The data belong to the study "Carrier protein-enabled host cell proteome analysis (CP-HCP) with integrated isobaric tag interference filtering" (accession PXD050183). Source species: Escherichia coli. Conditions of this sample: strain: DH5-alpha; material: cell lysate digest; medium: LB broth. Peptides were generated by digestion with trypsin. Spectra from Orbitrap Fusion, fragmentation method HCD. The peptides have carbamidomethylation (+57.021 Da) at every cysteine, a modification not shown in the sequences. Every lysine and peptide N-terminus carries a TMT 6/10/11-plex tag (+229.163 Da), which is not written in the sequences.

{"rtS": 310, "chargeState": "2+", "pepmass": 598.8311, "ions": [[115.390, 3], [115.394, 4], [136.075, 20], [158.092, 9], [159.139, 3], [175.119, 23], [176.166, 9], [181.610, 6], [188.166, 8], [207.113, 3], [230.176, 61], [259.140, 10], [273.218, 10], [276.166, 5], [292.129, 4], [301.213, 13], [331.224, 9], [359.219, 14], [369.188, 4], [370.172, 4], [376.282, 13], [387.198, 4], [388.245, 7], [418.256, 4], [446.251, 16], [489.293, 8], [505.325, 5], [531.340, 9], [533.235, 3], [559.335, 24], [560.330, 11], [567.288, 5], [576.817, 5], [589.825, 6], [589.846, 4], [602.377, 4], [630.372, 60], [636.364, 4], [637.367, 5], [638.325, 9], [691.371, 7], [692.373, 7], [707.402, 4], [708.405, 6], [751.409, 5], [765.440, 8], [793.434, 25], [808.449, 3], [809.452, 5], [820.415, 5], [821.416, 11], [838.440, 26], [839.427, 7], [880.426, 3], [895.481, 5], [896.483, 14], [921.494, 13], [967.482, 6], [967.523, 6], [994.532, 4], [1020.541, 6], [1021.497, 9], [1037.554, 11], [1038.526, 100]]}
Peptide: ESIAYQTR - very high, 99%
Molecular formula: C49[13C]4H86N13[15N]O17
Explained intensity: 45%
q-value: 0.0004
From protein: Glycerol kinase (glpK, P0A6F4)
Residues the ladder does not order: none
Peak annotations: 175.119 is y1; 276.166 is y2; 567.288 is y4; 638.325 is y5; 751.409 is y6; 838.440 is y7; 359.219 is b1; 446.251 is b2; 559.335 is b3; 630.372 is b4; 793.434 is b5; 921.494 is b6; 158.092 is y1-NH3; 259.140 is y2-NH3; 387.198 is y3-NH3; 820.415 is y7-H2O; 821.416 is y7-NH3; 331.224 is a1; 418.256 is a2; 531.340 is a3; 602.377 is a4; 765.440 is a5; 589.825 is precursor-H2O++; 292.129 is int YQ; 136.075 is immonium Y